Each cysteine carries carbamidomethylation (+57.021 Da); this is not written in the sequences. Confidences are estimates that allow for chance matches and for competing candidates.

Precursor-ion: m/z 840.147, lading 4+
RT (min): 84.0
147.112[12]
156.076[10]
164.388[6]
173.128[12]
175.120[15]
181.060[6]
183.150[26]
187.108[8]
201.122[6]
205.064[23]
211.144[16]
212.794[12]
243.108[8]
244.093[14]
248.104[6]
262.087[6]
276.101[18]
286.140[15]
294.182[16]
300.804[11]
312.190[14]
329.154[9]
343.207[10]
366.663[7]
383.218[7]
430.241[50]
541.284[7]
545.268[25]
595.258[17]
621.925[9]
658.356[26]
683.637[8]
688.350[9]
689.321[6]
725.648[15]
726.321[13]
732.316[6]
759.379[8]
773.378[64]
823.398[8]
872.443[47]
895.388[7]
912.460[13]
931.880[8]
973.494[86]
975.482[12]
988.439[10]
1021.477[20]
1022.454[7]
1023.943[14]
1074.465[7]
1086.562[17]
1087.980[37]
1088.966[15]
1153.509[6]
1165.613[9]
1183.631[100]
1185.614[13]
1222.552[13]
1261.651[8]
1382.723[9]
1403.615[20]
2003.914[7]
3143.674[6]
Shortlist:
1) RGDEHHYQCQVEHEGLAQPLTVDLDSPAR, probability 99%
Modified residues: only the fixed ones | Elemental formula: C141H217N45O49S | Explained intensity: 65% | Backbone bonds with an ion: 17 of 28 | Source protein: IgG receptor FcRn large subunit p51 (Fcgrt, P13599) | Order not fixed by the main ion series: R1-D3, E4-H5, Q8-G15, P27-A28
Identified fragments:
175.120  y1
343.207  y3
430.241  y4
545.268  y5
658.356  y6
773.378  y7
872.443  y8
973.494  y9
1086.562  y10
1183.631  y11
1382.723  y13
329.154  b3
595.258  b5
732.316  b6
366.663  b6(2+)
895.388  b7
931.880  b15(2+)
988.439  b16(2+)
1023.943  b17(2+)
1087.980  b18(2+)
725.648  b18(3+)
1165.613  y11-18
156.076  b3-18(2+)
173.128  TV-28 internal
183.150  PL-28 internal
201.122  TV internal
211.144  PL internal
294.182  PLT-18 internal
312.190  PLT internal

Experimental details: Species sampled: Rattus norvegicus. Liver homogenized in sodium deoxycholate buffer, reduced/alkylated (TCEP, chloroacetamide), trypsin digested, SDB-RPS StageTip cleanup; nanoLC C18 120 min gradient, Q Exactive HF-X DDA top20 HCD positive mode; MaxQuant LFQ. The proteins underwent trypsin digestion. Fragmentation technique: HCD.